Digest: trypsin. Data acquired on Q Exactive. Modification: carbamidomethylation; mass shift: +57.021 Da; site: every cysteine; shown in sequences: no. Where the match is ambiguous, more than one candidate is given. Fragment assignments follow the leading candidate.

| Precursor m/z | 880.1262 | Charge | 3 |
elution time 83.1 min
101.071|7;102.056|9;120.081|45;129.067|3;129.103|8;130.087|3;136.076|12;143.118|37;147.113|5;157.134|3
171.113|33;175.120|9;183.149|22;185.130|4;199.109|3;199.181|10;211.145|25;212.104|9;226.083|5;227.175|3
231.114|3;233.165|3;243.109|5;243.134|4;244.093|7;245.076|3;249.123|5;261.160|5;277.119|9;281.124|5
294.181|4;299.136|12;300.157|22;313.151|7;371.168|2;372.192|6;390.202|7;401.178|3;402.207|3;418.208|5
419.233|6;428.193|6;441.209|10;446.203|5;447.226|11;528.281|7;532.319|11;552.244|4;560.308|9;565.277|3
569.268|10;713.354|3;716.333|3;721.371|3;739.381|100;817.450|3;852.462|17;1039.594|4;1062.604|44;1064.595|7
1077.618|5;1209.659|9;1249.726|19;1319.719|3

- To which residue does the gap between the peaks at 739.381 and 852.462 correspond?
  Taking the difference yields 113.081, in agreement with leucine or isoleucine (L/I), residue mass 113.084.

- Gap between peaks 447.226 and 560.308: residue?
  Peak-to-peak difference 113.082; matches leucine or isoleucine (L/I), residue mass 113.084.

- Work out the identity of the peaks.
  147.11 [y1 +K] | 294.18 [y2 +F] | 528.28 [y4 +SF] | 739.38 [y6 +PN] | 852.46 [y7 +I] | 1062.60 [y9 +PI] | 1209.66 [y10 +F] | 171.11 [b2 +GI] | 300.16 [b3 +E] | 447.23 [b4 +F] | 560.31 [b5 +L] | 129.10 [y1-H2O] | 130.09 [y1-NH3] | 313.15 [y5-NH3^2] | 721.37 [y6-H2O] | 1319.72 [y11-H2O] | 143.12 [a2] | 183.15 [int. PI-CO] | 199.11 [int. PT] | 199.18 [int. II-CO] | 211.15 [int. PI] | 212.10 [int. PN] | 227.18 [int. II] | 233.17 [int. FL-CO] | 243.11 [int. NQ] | 243.13 [int. IE] | 249.12 [int. EF-CO] | 261.16 [int. FL] | 277.12 [int. EF] | 281.12 [int. PNS-H2O] | 299.14 [int. PNS] | 371.17 [int. NQQ] | 372.19 [int. IEF-H2O] | 390.20 [int. IEF] | 441.21 [int. PTNQ] | 446.20 [int. PNSF] | 569.27 [int. PTNQQ] | 716.33 [int. PTNQQF] | 101.07 [imm. Q] | 102.06 [imm. E] | 120.08 [imm. F]

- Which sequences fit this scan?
  GIEFLVDSPTNQQFPIIPNSFFK [99%]

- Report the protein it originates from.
  Aminotransferase class V-fold PLP-dependent enzyme (FUT82_07715, A0A0B7GV82, Treponema phagedenis), residues 278 to 300.